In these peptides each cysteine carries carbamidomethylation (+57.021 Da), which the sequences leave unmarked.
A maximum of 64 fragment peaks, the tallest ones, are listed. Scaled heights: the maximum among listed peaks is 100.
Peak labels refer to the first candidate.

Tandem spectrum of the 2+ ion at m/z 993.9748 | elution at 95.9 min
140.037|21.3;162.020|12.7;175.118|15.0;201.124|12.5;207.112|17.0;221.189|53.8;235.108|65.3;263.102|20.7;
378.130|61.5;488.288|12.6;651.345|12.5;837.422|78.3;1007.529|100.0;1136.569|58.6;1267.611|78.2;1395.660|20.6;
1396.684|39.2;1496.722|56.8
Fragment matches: 175.118 y1; 488.288 y4; 651.345 y5; 837.422 y6; 1007.529 y8; 1136.569 y9; 1267.611 y10; 1395.660 y11; 1496.722 y12; 263.102 b2; 378.130 b3; 235.108 a2
Shortlist:
  DFDLTQMEGIWYEIAR - 0.90
Molecular formula: C90H131N21O28S | Explained intensity: 79% | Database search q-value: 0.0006 | Protein match: Uncharacterized protein (DPMN_145644, A0A9D4J1D9) | Residues: 263-278 | Protein's organism: Dreissena polymorpha | Measured neutral mass: 1985.935 Da | Order taken from the database: D1-F2, G9-I10, E13-A15

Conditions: Sample origin: Dreissena polymorpha. The digesting enzyme was trypsin. MS instrument: Q Exactive HF.